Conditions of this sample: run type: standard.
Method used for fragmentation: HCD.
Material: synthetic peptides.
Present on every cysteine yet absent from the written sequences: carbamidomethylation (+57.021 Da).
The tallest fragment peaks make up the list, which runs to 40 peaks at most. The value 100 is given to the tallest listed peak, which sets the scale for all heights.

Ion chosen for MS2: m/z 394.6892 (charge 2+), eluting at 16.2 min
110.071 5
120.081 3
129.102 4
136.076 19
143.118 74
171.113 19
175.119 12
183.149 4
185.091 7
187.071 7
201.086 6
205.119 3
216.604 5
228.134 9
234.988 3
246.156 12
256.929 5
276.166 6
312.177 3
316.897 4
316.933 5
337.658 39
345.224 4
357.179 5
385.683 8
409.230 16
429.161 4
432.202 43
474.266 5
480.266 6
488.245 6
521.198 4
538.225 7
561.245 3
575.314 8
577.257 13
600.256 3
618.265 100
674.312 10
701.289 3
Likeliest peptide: GIGEPCR, probability 90%
Mods: only the fixed ones
Chemical formula: C31H53N11O11S
Precursor error: -1.0 ppm
Cleavages seen: 4 of 6
Order taken from the database: G1-I2, P5-C6
Assigned peaks:
110.071 5 ?
120.081 3 ?
129.102 4 ?
136.076 19 ?
143.118 74 a2
171.113 19 b2
175.119 12 y1
183.149 4 ?
185.091 7 ?
187.071 7 internal GE
201.086 6 ?
205.119 3 ?
216.604 5 ?
228.134 9 b3
234.988 3 ?
246.156 12 ?
256.929 5 ?
276.166 6 ?
312.177 3 ?
316.897 4 ?
316.933 5 ?
337.658 39 ?
345.224 4 ?
357.179 5 b4
385.683 8 p-H2O(2+)
409.230 16 ?
429.161 4 ?
432.202 43 y3
474.266 5 ?
480.266 6 ?
488.245 6 ?
521.198 4 ?
538.225 7 ?
561.245 3 y4
575.314 8 ?
577.257 13 ?
600.256 3 y5-H2O
618.265 100 y5
674.312 10 ?
701.289 3 ?